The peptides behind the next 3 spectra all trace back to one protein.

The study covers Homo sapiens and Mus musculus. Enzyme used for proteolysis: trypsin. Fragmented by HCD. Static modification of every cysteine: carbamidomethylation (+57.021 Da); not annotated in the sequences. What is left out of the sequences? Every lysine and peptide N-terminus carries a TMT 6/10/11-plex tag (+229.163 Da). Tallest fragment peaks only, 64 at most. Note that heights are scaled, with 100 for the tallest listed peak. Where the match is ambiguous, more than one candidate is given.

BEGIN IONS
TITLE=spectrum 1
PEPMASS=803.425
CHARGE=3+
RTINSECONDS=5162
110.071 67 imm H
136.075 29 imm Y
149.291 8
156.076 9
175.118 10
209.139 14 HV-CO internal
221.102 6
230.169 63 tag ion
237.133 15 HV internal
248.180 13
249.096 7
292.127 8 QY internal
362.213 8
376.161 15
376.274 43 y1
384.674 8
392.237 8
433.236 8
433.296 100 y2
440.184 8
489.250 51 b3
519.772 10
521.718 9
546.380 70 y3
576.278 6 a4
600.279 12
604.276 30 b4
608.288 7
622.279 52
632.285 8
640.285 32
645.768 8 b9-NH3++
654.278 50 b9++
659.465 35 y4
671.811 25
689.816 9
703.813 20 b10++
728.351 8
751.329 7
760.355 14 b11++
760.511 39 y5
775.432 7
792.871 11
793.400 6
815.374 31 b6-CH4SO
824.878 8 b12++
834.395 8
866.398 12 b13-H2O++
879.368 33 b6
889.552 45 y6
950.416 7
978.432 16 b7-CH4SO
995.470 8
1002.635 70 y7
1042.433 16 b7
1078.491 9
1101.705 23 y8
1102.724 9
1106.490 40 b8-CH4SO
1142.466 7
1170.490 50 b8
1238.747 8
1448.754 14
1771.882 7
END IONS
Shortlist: {"GSN[Deamidated]DM[Oxidation]QYQHVIETLIGK": "98%"}

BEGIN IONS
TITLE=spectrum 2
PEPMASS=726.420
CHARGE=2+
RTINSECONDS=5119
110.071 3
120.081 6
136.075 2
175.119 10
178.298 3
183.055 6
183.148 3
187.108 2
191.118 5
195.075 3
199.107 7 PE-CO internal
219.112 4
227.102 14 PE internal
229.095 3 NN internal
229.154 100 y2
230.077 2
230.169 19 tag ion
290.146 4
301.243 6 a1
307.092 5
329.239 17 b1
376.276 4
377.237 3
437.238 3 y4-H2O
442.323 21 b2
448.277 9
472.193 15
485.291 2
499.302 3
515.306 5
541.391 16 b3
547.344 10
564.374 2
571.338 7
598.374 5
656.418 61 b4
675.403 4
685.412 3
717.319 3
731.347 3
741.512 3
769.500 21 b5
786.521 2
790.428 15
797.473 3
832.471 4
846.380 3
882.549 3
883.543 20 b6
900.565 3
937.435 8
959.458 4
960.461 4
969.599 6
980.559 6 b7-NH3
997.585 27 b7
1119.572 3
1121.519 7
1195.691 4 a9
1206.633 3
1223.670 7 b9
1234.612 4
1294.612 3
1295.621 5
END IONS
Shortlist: {"VLVDINNPEPL": "99%"}

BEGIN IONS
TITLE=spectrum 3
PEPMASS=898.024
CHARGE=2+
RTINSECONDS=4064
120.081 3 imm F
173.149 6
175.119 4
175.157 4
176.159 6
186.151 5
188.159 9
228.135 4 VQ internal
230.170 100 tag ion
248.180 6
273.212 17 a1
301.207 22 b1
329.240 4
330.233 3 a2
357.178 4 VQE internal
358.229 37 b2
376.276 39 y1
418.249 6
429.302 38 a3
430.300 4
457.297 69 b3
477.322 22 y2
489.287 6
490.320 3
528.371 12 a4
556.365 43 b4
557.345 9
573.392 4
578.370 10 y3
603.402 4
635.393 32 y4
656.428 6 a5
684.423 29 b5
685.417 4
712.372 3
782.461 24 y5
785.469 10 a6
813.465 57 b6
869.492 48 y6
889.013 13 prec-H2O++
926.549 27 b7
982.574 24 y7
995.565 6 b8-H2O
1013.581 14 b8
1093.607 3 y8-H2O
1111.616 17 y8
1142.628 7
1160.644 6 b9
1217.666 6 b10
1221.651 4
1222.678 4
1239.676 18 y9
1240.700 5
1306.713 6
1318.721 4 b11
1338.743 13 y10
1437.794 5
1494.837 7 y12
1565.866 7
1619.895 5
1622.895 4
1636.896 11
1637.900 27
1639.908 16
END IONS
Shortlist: {"AGVVQEISFGTTK": "99%"}

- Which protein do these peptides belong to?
  T-complex protein 1 subunit epsilon (Cct5, P80316, Mus musculus).

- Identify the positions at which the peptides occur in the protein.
  VLVDINNPEPL (155-165), AGVVQEISFGTTK (356-368), GSNDMQYQHVIETLIGK (497-513).

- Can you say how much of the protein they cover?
  41 of 541 amino acid residues (8%).